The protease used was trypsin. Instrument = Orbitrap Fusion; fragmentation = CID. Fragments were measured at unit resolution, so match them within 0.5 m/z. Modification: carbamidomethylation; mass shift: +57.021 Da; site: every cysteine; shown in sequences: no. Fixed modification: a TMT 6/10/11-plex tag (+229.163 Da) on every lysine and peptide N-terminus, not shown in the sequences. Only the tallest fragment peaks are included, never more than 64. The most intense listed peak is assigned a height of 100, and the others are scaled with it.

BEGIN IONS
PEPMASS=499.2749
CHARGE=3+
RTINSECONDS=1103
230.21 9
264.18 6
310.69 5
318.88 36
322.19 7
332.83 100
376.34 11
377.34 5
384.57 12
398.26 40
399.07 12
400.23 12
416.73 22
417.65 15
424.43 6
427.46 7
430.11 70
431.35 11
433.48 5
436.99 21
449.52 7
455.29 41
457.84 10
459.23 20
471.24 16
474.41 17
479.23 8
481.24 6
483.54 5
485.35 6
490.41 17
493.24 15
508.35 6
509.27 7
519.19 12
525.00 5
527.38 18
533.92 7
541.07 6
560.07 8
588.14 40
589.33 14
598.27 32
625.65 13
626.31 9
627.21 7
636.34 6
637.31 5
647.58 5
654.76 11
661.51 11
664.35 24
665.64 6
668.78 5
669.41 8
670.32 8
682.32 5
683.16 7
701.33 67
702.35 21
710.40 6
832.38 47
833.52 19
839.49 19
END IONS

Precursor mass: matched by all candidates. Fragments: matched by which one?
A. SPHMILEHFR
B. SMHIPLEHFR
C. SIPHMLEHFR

C (SIPHMLEHFR).

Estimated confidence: firm, 99%
Peak annotations: 230.21 is y3++, 322.19 is y2, 332.83 is b4++, 398.26 is b5++, 416.73 is y6++, 430.11 is b2, 459.23 is y3, 485.35 is y7++, 493.24 is parent-H2O+++, 509.27 is b3-H2O, 519.19 is b7++, 527.38 is b3, 533.92 is y8++, 588.14 is y4 or b8++, 636.34 is a4, 661.51 is b9++, 664.35 is b4, 701.33 is y5, 702.35 is y5 M+1, 832.38 is y6, 833.52 is y6 M+1